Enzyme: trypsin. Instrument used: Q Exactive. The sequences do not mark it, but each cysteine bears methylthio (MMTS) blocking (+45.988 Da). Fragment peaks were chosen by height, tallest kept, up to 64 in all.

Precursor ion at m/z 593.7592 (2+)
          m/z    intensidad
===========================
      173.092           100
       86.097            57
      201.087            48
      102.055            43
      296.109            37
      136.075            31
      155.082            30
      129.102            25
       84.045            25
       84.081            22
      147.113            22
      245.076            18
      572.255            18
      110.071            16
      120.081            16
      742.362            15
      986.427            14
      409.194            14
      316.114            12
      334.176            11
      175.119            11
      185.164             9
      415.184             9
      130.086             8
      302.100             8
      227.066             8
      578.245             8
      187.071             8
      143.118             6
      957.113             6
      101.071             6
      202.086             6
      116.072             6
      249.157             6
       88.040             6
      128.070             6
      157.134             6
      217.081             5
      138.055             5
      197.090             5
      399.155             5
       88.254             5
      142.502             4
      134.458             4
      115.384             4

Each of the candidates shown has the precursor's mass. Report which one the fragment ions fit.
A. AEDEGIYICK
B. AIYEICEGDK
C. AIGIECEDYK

It's A: AEDEGIYICK. Matched ions (b and y): 8 for A, 1 for B and 1 for C.

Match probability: 0.99
Peak assignments:
E-H2O immonium	84.05
K-NH3 immonium	84.08
L/I immonium	86.10
D immonium	88.04
E immonium	102.06
y1-H2O	129.10
y1-NH3	130.09
Y immonium	136.08
y1	147.11
a2	173.09
int(EG)	187.07
b2	201.09
int(ED-CO)	217.08
int(ED-H2O)	227.07
int(ED)	245.08
y2	296.11
int(DEG)	302.10
b3	316.11
int(GIY)	334.18
y3	409.19
int(DEGI)	415.18
y4	572.26
y6	742.36
y8	986.43